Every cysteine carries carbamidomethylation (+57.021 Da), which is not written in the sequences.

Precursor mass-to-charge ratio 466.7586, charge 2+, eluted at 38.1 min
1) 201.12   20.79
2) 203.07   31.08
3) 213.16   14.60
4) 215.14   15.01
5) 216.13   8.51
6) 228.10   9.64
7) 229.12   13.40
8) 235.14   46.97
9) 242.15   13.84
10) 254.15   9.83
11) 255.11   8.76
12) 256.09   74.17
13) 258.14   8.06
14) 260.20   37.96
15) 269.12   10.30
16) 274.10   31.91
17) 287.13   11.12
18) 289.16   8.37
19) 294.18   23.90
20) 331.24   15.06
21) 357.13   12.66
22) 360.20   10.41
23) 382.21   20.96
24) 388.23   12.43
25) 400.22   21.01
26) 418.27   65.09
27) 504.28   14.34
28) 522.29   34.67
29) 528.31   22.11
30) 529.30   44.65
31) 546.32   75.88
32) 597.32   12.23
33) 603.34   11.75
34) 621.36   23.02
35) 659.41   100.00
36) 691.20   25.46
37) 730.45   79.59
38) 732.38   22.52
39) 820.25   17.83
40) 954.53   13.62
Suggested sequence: DSALQSALK (confidence 99%)
Mods: none
Elemental formula: C39H69N11O15
Monoisotopic mass: 931.4975 Da
Error: +5.6 ppm
Bond coverage: 6 of 8
Assigned peaks: y(2) 260.20; y(3) 331.24; y(4) 418.27; y(5) 546.32; y(6) 659.41; y(7) 730.45; b(2) 203.07; b(3) 274.10; y(4)-NH3++ 201.12; y(5)-H2O 528.31; y(5)-NH3 529.30; b(3)-H2O 256.09; int(LQ) 242.15; int(QSA-H2O) 269.12; int(QSA) 287.13; int(SALQ) 400.22

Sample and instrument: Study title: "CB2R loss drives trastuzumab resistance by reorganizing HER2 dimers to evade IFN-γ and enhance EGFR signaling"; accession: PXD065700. organism=Homo sapiens. Experimental condition: strain: HEK293T; material: cells; genotype: wild type. Cleavage enzyme: trypsin. The instrument was Q Exactive, and the fragmentation method was HCD.